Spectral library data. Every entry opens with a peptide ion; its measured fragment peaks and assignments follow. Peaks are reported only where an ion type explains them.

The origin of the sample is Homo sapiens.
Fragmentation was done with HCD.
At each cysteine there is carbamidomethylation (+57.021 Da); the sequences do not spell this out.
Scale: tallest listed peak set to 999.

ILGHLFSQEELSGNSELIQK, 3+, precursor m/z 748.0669
101.072	231	imm(Q)
102.056	626	imm(E)
110.072	526	imm(H)
120.082	707	imm(F)
129.103	464	y_1-18
130.087	269	y_1-17
143.119	216	internal LG-28
147.114	548	y_1
171.114	122	internal LG
173.130	216	internal LS-28
199.182	397	a_2
201.125	301	internal LS
215.140	213	internal EL-28
216.099	114	internal SQ
227.176	197	b_2
233.166	226	internal LF-28
241.083	104	internal EE-18
242.151	100	internal IQ
243.135	139	internal EL
251.152	147	internal HL
257.163	191	y_2-18
258.146	277	y_2-17
259.093	151	internal EE
261.161	173	internal LF
275.173	283	y_2
308.174	87	internal LGH
330.168	80	internal ELS
388.257	233	y_3
421.259	145	b_4
501.342	159	y_4
513.279	216	b_9^2
534.343	169	b_5
577.800	243	b_10^2
630.386	136	y_5
681.414	292	b_6
717.420	198	y_6
768.445	125	b_7
831.464	166	y_7
878.492	87	b_8-18
888.484	632	y_8
896.512	208	b_8
958.495	162	y_9-17
975.517	999	y_9
1025.549	316	b_9
1088.602	302	y_10
1154.592	672	b_10
1217.636	88	y_11
1218.639	89	y_11+i
1267.676	130	b_11
Confidence: very strong, 99%